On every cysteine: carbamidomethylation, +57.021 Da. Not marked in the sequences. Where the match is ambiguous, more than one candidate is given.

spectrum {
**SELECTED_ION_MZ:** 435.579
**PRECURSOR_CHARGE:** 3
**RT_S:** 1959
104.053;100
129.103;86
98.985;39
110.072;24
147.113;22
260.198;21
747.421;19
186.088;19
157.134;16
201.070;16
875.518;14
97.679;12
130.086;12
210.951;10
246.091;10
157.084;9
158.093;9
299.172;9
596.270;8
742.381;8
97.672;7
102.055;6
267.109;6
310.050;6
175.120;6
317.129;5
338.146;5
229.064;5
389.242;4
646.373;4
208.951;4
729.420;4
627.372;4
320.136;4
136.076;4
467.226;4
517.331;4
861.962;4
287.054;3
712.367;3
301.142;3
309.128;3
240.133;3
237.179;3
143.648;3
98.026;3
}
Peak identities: 147.113 is y1+, 260.198 is y2+, 389.242 is y3+, 517.331 is y4+, 646.373 is y5+, 747.421 is y6+, 875.518 is y7+, 246.091 is b2+, 317.129 is b3+, 129.103 is y1-H2O+, 130.086 is y1-NH3+, 729.420 is y6-H2O+, 229.064 is b2-NH3+, 299.172 is internal-NAI, 102.055 is immonium E, 104.053 is immonium M
Possible sequences: {"MNAIKTEKEIK": "firm, 99%"}
Modified residues: none
Chemical formula: C56H101N15O18S
Monoisotopic mass: 1303.7170 Da
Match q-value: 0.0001
Taxon: Leishmania tarentolae
Residues whose order the peaks leave open: M1-N2

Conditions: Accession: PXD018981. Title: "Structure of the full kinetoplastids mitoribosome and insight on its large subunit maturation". Species in the dataset: Leishmania tarentolae and Trypanosoma cruzi cruzi. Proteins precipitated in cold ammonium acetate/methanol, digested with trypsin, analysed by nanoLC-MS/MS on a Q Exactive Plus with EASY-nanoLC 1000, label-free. Enzymatic digestion was performed using trypsin. These are HCD spectra.